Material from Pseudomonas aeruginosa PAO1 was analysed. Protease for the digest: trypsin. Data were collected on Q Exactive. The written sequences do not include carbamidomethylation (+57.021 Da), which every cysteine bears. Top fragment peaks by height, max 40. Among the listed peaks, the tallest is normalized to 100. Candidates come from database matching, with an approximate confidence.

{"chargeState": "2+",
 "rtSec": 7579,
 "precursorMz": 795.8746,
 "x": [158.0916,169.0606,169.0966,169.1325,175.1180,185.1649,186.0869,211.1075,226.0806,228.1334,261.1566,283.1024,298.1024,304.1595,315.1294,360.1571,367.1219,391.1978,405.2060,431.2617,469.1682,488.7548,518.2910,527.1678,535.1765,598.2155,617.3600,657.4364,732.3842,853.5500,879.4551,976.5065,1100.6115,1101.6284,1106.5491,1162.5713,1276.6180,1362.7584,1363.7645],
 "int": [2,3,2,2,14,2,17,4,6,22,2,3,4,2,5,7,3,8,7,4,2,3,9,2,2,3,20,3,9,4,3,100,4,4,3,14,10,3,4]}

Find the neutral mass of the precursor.
1589.735 Da. Working: subtract the proton mass 1.00728 from the m/z, then multiply by 2.

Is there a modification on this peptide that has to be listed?
No modification to report.

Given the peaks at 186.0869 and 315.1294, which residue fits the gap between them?
The separation is 129.0425, consistent with glutamate (E) at residue mass 129.0426.

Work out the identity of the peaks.
175.12 is y1; 304.16 is y2; 405.21 is y3; 518.29 is y4; 617.36 is y5; 732.38 is y6; 879.46 is y7; 976.51 is y8; 488.75 is y8²⁺; 1162.57 is y10; 1276.62 is y11; 186.09 is b2; 315.13 is b3; 169.06 is b2-NH3; 298.10 is b3-NH3; 469.17 is b5-NH3; 598.22 is b6-NH3; 158.09 is a2; 360.16 is int PFD

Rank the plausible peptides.
ANENGEPFDVLTER [99%]

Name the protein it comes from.
Cysteine--tRNA ligase (cysS, Q9I2U7), residues 78 to 91.